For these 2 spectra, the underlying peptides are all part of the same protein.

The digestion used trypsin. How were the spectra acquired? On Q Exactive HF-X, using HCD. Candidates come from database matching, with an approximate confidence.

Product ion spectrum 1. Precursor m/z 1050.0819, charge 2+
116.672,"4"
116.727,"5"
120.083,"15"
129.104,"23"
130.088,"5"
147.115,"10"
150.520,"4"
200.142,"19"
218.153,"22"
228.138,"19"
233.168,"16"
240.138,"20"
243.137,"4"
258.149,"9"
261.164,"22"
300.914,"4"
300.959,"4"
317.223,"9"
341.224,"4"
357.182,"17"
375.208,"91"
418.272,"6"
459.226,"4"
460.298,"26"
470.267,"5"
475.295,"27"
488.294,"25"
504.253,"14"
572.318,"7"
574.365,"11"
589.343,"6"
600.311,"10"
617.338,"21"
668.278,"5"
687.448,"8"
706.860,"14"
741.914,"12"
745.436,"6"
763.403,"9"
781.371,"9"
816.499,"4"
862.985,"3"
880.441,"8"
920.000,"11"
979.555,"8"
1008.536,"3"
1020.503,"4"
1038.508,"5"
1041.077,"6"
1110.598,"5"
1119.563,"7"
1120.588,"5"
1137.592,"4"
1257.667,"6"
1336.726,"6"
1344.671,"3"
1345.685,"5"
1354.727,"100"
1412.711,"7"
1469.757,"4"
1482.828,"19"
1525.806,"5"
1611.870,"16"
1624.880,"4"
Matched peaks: y_1 (147.115), y_2 (218.153), y_3 (317.223), y_4 (418.272), y_5 (475.295), y_6 (574.365), y_7 (687.448), y_8 (816.499), y_9 (979.555), y_10 (1110.598), y_11 (1257.667), y_12 (1354.727), y_13 (1482.828), y_13^2 (741.914), y_14 (1611.870), y_15^2 (862.985), y_16^2 (920.000), b_2 (261.164), b_3 (375.208), b_4 (488.294), b_5 (617.338), b_6 (745.436), b_11 (1412.711), b_11^2 (706.860), b_12 (1525.806), b_12^2 (763.403), b_13 (1624.880), y_1-H2O (129.104), y_1-NH3 (130.088), y_2-H2O (200.142), y_12-H2O (1336.726), b_5-NH3 (600.311), a_2 (233.168), a_4 (460.298), a_5 (589.343), parent-H2O^2 (1041.077), int LN (228.138), int EK-H2O (240.138), int IE (243.137), int EK (258.149), int LNI (341.224), int NIE (357.182), int LNIE (470.267), int PFMYEL (781.371), Imm-F (120.083)
First choice: FLNIEKPFMYELVGTVAK, very high

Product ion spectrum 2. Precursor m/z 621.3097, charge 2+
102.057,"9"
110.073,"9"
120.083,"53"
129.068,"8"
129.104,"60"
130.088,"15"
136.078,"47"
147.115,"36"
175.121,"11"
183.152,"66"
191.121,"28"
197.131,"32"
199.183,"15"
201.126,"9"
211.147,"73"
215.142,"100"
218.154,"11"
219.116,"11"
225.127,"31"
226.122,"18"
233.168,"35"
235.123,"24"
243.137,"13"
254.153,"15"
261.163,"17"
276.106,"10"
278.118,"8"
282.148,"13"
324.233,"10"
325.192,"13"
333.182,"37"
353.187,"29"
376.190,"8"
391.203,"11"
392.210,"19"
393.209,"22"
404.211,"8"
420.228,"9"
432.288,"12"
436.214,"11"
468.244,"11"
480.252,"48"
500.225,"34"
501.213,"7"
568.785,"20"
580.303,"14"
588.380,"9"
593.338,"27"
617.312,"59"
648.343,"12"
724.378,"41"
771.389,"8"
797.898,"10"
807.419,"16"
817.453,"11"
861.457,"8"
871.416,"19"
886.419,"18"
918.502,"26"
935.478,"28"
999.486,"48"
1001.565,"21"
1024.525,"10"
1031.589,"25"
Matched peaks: y_1 (147.115), y_3 (333.182), y_4 (480.252), y_5 (593.338), y_6 (724.378), y_7 (871.416), y_7^2 (436.214), y_9 (999.486), b_2 (243.137), y_1-H2O (129.104), y_1-NH3 (130.088), y_7-CH4SO (807.419), y_7-CH4SO^2 (404.211), y_9-CH4SO (935.478), b_2-H2O (225.127), b_3-H2O (282.148), b_4-H2O (353.187), b_5-H2O (500.225), a_1 (102.057), a_2 (215.142), int GAM[Oxidation] (276.106), Imm-F (120.083)
First choice: ELGAM[Oxidation]MLFGEK, very high

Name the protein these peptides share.
Alanine--tRNA ligase (alaS, A0A1D2KAI1, Brochothrix thermosphacta).

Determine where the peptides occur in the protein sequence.
FLNIEKPFMYELVGTVAK (321-338), ELGAMMLFGEK (644-654).

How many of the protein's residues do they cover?
29 of the 881 residues, or 3%.